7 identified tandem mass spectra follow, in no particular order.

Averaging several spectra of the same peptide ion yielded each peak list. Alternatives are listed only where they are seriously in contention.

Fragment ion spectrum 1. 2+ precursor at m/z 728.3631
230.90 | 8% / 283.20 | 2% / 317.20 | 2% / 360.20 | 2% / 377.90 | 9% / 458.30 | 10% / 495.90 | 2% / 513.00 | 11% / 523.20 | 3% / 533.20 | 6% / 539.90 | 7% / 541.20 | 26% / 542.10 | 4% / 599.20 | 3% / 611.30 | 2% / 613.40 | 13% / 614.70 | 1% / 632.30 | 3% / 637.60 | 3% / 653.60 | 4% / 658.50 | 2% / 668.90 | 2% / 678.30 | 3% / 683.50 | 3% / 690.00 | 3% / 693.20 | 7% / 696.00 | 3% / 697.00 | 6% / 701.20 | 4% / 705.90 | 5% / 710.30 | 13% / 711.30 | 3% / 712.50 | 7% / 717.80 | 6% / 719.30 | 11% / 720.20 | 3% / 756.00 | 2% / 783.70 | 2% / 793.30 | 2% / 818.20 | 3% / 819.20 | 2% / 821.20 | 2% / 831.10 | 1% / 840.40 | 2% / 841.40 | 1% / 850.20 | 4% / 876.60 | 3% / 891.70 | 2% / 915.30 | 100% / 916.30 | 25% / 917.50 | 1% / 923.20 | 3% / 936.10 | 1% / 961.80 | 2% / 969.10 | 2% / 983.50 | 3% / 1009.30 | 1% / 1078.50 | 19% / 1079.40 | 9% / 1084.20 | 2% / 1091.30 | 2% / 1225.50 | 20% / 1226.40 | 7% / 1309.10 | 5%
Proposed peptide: TEFYPGEVC[+57.0215]LLK
Match confidence: 99%
Close rivals: none
Matched intensity: 70%
Fragment assignments: 230.90 b2, 377.90 b3, 458.30 y8^2, 513.00 a4, 523.20 b4-18, 533.20 y4, 539.90 y9^2, 541.20 b4, 542.10 b4 M+1, 613.40 y10^2, 632.30 y5, 719.30 parent-18^2, 818.20 y7, 819.20 y7 M+1, 915.30 y8, 916.30 y8 M+1, 923.20 b8, 1078.50 y9, 1079.40 y9 M+1, 1225.50 y10, 1226.40 y10 M+1

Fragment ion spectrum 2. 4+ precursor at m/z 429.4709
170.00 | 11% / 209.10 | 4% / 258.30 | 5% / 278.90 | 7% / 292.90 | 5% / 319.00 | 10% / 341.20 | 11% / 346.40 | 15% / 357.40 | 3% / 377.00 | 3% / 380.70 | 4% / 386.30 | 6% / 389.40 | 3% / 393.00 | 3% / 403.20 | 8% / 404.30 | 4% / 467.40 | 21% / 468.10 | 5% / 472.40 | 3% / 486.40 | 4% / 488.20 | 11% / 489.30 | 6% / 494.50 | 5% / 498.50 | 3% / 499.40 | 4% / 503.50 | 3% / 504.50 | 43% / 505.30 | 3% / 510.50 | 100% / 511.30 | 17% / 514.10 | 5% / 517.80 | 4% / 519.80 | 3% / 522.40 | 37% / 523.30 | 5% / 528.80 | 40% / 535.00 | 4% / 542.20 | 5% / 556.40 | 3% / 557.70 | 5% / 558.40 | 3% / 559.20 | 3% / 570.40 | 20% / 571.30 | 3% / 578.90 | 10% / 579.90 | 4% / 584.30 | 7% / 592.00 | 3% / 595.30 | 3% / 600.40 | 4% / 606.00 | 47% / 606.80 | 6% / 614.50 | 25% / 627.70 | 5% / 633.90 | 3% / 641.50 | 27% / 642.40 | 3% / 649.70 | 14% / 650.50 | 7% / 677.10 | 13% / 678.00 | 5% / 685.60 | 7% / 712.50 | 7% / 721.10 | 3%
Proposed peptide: WEREAGAREAAAAAQK
Match confidence: 99%
Close rivals: none
Matched intensity: 35%
Fragment assignments: 346.40 y3, 467.40 y14^3, 488.20 y5, 510.50 y15^3, 522.40 y11^2, 578.90 b10^2, 614.50 b11^2, 649.70 b12^2

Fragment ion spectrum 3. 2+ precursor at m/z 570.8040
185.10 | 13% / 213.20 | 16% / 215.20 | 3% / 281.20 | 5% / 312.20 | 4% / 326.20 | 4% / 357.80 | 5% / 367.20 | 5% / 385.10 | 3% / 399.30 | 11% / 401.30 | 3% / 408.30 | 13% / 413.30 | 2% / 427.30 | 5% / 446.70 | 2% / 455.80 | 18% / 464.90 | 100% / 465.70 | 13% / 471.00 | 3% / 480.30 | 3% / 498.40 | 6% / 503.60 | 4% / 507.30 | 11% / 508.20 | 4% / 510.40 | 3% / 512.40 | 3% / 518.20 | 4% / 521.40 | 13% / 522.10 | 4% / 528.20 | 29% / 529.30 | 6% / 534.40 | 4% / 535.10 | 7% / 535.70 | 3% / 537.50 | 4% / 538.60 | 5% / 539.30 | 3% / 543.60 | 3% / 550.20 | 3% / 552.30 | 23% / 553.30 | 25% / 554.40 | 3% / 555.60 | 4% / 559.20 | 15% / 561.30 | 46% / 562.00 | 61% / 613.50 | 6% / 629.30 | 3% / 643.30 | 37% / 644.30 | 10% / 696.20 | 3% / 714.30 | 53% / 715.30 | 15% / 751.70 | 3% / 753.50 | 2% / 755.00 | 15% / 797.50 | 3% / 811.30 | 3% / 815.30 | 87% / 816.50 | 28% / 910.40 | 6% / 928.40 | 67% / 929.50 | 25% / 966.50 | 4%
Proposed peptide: VIITADESHR
Match confidence: 99%
Close rivals: none
Matched intensity: 68%
Fragment assignments: 185.10 a2, 213.20 b2, 312.20 y2, 326.20 b3, 399.30 a4 or y3, 408.30 y7^2, 427.30 b4, 455.80 y8-18^2, 464.90 y8^2, 480.30 b5-18, 498.40 b5, 521.40 y9^2, 528.20 y4, 529.30 y4 M+1, 562.00 parent-18^2, 643.30 y5, 644.30 y5 M+1, 696.20 y6-18, 714.30 y6, 715.30 y6 M+1, 815.30 y7, 910.40 y8-18, 928.40 y8, 929.50 y8 M+1, 966.50 b9

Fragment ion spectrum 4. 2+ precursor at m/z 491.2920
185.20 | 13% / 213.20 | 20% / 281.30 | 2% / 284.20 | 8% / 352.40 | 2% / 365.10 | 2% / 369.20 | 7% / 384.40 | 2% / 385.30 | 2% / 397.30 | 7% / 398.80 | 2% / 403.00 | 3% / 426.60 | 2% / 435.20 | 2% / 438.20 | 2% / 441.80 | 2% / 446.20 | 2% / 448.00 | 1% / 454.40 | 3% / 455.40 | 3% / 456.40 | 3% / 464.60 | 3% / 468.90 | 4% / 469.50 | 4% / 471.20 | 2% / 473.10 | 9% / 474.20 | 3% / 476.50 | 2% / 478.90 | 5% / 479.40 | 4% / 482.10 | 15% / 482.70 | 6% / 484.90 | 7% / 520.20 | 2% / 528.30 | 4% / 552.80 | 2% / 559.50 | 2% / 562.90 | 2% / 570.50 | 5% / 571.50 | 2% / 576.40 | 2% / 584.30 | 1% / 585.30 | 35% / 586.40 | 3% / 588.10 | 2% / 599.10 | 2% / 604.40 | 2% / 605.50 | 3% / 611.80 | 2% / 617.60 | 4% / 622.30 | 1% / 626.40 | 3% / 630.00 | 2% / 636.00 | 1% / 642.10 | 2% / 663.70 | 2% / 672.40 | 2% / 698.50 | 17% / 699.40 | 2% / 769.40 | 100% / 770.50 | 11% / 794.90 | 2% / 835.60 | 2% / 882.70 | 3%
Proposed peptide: VLALGYFAK
Match confidence: 99%
Close rivals: none
Matched intensity: 64%
Fragment assignments: 185.20 a2, 213.20 b2, 284.20 b3, 365.10 y3, 397.30 b4, 441.80 y8^2, 454.40 b5, 482.10 parent-18^2, 528.30 y4, 585.30 y5, 586.40 y5 M+1, 698.50 y6, 699.40 y6 M+1, 769.40 y7, 770.50 y7 M+1

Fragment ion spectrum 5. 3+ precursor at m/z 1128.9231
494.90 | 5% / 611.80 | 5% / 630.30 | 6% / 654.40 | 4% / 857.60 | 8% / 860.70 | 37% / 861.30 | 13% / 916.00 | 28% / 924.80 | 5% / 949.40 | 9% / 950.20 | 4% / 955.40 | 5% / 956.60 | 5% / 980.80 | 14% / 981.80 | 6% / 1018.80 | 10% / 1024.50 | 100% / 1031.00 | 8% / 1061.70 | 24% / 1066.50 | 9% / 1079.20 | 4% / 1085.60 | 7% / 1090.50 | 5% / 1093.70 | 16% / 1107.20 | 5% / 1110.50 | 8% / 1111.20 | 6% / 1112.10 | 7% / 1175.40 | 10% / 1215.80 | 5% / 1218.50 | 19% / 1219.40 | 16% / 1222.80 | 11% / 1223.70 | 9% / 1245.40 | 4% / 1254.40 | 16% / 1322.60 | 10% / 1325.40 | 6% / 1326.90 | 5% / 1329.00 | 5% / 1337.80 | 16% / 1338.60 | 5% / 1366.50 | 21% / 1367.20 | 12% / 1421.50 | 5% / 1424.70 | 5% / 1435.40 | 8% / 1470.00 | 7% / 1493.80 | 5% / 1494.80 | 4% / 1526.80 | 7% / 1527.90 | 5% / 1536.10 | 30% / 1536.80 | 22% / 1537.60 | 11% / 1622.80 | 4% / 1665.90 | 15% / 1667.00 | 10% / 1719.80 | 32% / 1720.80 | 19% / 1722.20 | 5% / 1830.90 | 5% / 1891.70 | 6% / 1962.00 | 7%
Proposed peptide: VSQPLESHASAFAVIQPEGVDHEVQVLALASR
Match confidence: 99%
Close rivals: none
Matched intensity: 63%
Fragment assignments: 611.80 y11^2, 630.30 y6, 654.40 b6, 857.60 y8, 860.70 y16^2, 861.30 b8-17, 924.80 y17^2, 949.40 b9, 956.60 y9, 980.80 b28^3 or y18^2, 1024.50 b20^2 or y29^3, 1066.50 y20^2, 1085.60 y10, 1090.50 b11-17, 1175.40 y22^2, 1218.50 y23^2, 1222.80 y11, 1223.70 y11 M+1, 1254.40 y24^2 or b12, 1322.60 y25^2, 1337.80 y12, 1366.50 y26^2, 1424.70 b14, 1493.80 y14, 1494.80 y14 M+1, 1536.10 y29^2, 1622.80 y15, 1665.90 b16, 1667.00 b16 M+1, 1719.80 y16, 1720.80 y16 M+1, 1830.90 y17-17

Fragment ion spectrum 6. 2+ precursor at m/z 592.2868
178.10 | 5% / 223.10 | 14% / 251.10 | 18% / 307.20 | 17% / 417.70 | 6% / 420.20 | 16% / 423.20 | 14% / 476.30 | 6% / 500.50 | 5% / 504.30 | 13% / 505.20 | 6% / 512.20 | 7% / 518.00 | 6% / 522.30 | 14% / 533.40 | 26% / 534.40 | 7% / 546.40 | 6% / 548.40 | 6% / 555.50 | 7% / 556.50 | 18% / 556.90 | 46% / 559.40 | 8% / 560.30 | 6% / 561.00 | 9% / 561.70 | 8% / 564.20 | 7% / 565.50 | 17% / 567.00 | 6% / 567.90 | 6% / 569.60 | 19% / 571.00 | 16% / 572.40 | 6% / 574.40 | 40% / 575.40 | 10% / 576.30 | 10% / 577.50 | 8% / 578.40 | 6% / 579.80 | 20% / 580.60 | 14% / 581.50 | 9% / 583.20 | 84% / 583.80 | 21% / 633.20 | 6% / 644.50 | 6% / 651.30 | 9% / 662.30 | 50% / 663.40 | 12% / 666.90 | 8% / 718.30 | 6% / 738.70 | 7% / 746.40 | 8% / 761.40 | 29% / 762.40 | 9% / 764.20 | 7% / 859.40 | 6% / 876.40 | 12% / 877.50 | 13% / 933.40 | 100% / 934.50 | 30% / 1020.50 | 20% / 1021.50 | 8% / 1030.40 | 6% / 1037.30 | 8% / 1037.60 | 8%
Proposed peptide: YSGDVELLC[+57.0215]K
Match confidence: 99%
Close rivals: none
Matched intensity: 57%
Fragment assignments: 223.10 a2, 251.10 b2, 307.20 y2, 420.20 y3, 423.20 b4, 504.30 b5-18, 505.20 b5-18 M+1, 522.30 b5, 533.40 y4, 534.40 y4 M+1, 583.20 parent-18^2, 633.20 b6-18, 651.30 b6, 662.30 y5, 663.40 y5 M+1, 746.40 b7-18, 761.40 y6, 762.40 y6 M+1, 764.20 b7, 876.40 y7, 877.50 b8, 933.40 y8, 934.50 y8 M+1, 1020.50 y9, 1021.50 y9 M+1, 1037.30 b9

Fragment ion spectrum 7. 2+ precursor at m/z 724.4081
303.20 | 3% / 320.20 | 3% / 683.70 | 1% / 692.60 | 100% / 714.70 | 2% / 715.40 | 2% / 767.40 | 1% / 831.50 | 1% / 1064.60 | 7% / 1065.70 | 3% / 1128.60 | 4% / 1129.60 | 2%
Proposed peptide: YRPSIPIVM[+15.9949]VTR
Match confidence: 90%
Close rivals: none
Matched intensity: 12%
Fragment assignments: 303.20 b2-17, 320.20 b2, 715.40 parent-18^2, 831.50 y7, 1128.60 y10, 1129.60 y10 M+1

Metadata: Derived from Schizosaccharomyces pombe. Method used for fragmentation: CID. Low-resolution MS/MS; allow 0.5 m/z on fragment masses.